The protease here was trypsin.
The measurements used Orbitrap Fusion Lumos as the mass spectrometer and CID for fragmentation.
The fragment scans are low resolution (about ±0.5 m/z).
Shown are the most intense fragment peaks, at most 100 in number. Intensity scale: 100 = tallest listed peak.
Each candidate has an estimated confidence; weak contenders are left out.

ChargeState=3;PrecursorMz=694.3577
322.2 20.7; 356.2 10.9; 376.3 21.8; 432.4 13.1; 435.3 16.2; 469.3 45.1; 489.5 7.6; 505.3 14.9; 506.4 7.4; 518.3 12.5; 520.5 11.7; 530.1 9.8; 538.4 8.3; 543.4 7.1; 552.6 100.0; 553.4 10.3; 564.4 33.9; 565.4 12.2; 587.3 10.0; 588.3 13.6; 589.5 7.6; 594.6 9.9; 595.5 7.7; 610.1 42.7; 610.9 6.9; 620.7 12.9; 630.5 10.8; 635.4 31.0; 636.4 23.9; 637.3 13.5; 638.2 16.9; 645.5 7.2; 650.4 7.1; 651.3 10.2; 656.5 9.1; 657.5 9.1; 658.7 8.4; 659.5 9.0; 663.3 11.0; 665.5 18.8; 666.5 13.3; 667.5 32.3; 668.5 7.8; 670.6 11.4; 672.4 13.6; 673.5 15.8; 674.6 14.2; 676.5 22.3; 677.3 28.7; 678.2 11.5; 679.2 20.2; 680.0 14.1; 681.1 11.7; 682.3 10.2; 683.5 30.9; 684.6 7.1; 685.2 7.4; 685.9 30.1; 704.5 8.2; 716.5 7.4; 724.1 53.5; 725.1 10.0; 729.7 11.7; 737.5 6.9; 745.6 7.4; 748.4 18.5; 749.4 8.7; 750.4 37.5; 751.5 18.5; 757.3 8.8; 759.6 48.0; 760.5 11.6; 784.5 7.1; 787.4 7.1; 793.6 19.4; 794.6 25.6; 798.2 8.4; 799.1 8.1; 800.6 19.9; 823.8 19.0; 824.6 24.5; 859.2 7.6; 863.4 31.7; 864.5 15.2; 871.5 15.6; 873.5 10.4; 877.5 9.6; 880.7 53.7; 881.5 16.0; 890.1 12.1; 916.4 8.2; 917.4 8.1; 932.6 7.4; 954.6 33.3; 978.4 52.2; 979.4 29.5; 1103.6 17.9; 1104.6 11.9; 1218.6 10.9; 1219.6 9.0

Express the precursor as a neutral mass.
Taking the proton mass 1.00728 off the m/z and then multiplying by 3 gives 2080.051 Da.

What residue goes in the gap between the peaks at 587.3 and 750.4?
The spacing of 163.1 matches tyrosine (Y), whose residue mass is 163.1.

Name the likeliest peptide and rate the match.
#1 [TMT6plex]-NADGYIDPEELAEIFR: very strong, 99%

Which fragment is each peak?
{"y2 +FR": 322.2, "y3 +I": 435.3, "y4 +E": 564.4, "y5 +A": 635.4, "y6 +L": 748.4, "y7 +E": 877.5, "y9 +PE": 1103.6, "y9 2+": 552.6, "y10 +D": 1218.6, "y10 2+": 610.1, "b4": 587.3, "b5 +Y": 750.4, "b6 +I": 863.4, "b7 +D": 978.4, "b8 2+ +P": 538.4, "b10 2+ +EE": 667.5, "b11 2+ +L": 724.1, "b12 2+ +A": 759.6, "b13 2+ +E": 823.8, "b14 2+ +I": 880.7, "y9-H2O 2+": 543.4, "y4 13C": 565.4, "y6 13C": 749.4, "b5 13C": 751.5, "b6 13C": 864.5, "b7 13C": 979.4, "y9 13C": 1104.6, "y10 13C": 1219.6}

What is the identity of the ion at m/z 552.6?
Assignment for m/z 552.6: y9 2+, i.e. the last 9 residues (PEELAEIFR), charge 2+.

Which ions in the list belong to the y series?
y2, y3, y4, y5, y6, y7, y9 and y10.

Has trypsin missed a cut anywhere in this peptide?
Zero.